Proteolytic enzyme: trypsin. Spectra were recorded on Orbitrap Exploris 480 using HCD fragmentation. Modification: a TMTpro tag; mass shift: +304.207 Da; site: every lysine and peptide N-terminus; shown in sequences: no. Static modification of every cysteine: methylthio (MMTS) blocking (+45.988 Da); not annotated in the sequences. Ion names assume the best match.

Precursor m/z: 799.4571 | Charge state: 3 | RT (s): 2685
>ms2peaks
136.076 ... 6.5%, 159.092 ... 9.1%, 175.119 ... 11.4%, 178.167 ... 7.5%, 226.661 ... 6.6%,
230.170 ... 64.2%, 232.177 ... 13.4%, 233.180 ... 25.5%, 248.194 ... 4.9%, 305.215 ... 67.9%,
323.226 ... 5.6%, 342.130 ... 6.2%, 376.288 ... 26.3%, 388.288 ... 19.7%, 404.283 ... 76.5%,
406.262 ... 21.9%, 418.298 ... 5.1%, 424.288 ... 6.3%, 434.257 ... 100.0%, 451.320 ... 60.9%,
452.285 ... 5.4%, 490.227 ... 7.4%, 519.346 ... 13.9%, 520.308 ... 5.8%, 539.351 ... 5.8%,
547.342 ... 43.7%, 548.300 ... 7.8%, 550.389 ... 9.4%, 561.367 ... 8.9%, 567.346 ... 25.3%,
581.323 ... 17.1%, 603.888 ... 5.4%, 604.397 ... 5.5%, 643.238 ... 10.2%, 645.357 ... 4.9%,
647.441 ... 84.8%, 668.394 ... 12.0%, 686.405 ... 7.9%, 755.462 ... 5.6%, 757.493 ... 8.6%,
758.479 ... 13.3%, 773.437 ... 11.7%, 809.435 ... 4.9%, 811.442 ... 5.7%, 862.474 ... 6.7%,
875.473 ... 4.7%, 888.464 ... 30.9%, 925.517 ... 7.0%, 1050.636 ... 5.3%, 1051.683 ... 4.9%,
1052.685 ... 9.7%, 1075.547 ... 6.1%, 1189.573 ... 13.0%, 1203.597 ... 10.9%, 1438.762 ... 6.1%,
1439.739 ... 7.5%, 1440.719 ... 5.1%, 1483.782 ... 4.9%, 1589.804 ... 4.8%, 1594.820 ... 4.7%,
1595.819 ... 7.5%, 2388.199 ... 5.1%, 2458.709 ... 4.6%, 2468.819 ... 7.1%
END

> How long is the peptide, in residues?
Length: 12 residues.

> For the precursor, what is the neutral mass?
2395.349 Da, calculated as (m/z − 1.00728) × 3.

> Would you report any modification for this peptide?
No, there is none to report.

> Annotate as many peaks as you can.
W immonium 159.092 | whole tag 305.215 | internal-PED 342.130 | a1+ 406.262 | b1+ 434.257 | y1+ 451.320 | a2+ 519.346 | b2+ 547.342 | y2+ 550.389 | internal-KQ 561.367 | internal-PEDWD 643.238 | y3+ 647.441 | y4-H2O+ 757.493 | y4-NH3+ 758.479 | b4+ 773.437 | b8++ 811.442 | internal-WDKQ 862.474 | b9++ 875.473 | b5+ 888.464 | y10++ 925.517 | b7+ 1189.573

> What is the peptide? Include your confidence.
ELPEDWDKQPVK
Probability: 99%

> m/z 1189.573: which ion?
At m/z 1189.573: b7+, corresponding to the first 7 residues (ELPEDWD), charge 1+.

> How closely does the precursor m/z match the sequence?
Using the theoretical m/z of 799.4596, one obtains an error of -3.1 ppm.